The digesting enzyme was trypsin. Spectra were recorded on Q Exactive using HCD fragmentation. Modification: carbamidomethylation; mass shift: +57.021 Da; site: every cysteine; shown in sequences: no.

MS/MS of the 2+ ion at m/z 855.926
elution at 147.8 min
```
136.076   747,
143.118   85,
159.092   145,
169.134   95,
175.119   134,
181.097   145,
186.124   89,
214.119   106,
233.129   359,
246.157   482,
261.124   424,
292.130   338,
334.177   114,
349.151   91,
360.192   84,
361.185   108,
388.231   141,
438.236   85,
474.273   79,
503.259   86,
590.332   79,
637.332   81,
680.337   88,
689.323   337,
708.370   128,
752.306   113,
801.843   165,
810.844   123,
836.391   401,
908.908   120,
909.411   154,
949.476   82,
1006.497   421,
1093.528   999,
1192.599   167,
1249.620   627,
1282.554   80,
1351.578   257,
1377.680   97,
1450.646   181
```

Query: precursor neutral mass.
Neutral mass: 1709.837 Da; formula: (m/z − 1.00728) × 2.

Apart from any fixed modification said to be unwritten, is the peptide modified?
Negative.

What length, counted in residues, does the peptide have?
16 residues long.

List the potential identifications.
1) GLYQGVSGLFGEDNVR - secure, 99%

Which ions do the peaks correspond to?
136.076	Y immonium
143.118	a2
175.119	y1
186.124	int(NV-CO)
214.119	int(NV)
292.130	int(YQ)
334.177	b3
349.151	int(YQG)
388.231	y3
503.259	y4
680.337	y13-H2O^2+
689.323	y6
836.391	y7
949.476	y8
1006.497	y9
1093.528	y10
1192.599	y11
1249.620	y12
1377.680	y13

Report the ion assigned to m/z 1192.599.
m/z 1192.599 is y11: the last 11 residues (VSGLFGEDNVR), charge 1+.

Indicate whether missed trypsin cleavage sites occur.
No missed sites.

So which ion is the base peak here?
m/z 1093.528 corresponds to y10, i.e. the last 10 residues (SGLFGEDNVR), charge 1+.

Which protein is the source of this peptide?
BASH/BLNK N-terminal associated protein 1 (BNAS1, Q25QX5, Gallus gallus), residues 45 to 60.